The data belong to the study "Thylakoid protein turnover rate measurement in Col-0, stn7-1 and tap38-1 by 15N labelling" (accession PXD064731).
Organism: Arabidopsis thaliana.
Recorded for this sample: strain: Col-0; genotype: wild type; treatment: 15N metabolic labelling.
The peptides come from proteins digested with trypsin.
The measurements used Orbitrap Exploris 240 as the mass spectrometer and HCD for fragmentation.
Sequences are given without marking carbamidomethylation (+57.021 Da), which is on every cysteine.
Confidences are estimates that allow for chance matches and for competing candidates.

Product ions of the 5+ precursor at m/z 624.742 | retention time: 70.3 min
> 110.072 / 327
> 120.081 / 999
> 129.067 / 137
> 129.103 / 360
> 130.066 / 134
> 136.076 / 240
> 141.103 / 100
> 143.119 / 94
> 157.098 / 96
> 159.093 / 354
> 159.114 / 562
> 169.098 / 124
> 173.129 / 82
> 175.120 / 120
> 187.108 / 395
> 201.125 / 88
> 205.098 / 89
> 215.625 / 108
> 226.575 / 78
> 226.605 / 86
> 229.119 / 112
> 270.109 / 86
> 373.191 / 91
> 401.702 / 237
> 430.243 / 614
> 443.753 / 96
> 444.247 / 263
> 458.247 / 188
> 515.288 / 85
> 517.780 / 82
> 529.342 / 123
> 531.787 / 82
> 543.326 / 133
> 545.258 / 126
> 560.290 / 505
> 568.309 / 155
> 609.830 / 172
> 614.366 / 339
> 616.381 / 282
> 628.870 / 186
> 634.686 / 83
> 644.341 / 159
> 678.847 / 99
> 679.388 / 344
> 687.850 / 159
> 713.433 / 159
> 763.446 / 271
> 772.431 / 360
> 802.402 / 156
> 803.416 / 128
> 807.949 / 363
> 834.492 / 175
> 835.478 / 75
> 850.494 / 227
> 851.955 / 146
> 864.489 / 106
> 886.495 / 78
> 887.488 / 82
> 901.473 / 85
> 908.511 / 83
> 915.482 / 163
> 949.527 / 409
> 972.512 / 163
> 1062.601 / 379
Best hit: (+43.01)-LNHHLSGLFGVSSLAWTGHLVHVAIPASR
Probability correct: 80%
Other contenders: none close
Neutral mass: 3118.674 Da
Fragment annotation: H immonium = 110.072 | F immonium = 120.081 | a1 = 129.103 | int. PA-28 = 141.103 | b1 = 157.098 | W immonium = 159.093 | int. VS-28 = 159.114 | int. PA = 169.098 | int. LS-28 = 173.129 | y1 = 175.120 | int. VS = 187.108 | int. LS = 201.125 | int. FG = 205.098 | y4^2+ = 215.625 | b6^2+ = 373.191 | b7^2+ = 401.702 | y4 = 430.243 | b8^2+ = 458.247 | y14^3+ = 515.288 | b9^2+ = 531.787 | y5 = 543.326 | b4 = 545.258 | b10^2+ = 560.290 | b11^2+ = 609.830 | y6 = 614.366 | y12^2+ = 628.870 | y18^3+ = 634.686 | b12-18^2+ = 644.341 | y13^2+ = 679.388 | b13-18^2+ = 687.850 | y7 = 713.433 | y14^2+ = 772.431 | b7 = 802.402 | y15^2+ = 807.949 | y8 = 850.494 | y16^2+ = 864.489 | a8 = 887.488 | b8 = 915.482